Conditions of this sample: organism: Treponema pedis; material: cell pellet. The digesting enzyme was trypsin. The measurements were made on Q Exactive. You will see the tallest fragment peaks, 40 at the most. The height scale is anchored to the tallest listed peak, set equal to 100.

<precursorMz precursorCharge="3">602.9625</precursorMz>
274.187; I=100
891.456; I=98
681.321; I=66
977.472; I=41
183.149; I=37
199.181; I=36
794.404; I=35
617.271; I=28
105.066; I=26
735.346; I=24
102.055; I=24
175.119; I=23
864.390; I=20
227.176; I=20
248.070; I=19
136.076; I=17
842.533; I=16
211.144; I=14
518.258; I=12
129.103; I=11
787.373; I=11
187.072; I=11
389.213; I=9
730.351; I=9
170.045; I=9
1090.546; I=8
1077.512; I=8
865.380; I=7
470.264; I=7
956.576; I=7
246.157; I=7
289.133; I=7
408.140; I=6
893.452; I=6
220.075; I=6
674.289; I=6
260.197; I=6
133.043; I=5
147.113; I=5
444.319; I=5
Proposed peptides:
1. C[+57.0215]KEAGALGEPLYEDVR (secure)
Modified residues: carbamidomethylation on C1
Calculated mass: 1805.8618 Da
Precursor mass error: +2.1 ppm
Matched intensity: 64%
Bond coverage: 11 of 15
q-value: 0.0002
Source protein: Pyruvate ferredoxin/flavodoxin oxidoreductase (TPE_0803, S6A867)
Position in protein: 324-339
Measured neutral mass: 1805.866 Da
Stretches of unproven order: C1-K2, E3-A6
Ions assigned: 274.187 = y_2; 891.456 = y_7; 681.321 = y_5; 183.149 = internal PL-CO; 794.404 = y_6; 617.271 = b_6; 102.055 = imm(E); 175.119 = y_1; 136.076 = imm(Y); 211.144 = internal PL; 518.258 = y_4; 787.373 = b_8; 187.072 = internal GE; 389.213 = y_3; 730.351 = b_7; 1077.512 = y_9; 289.133 = b_2; 408.140 = internal YED; 133.043 = a_1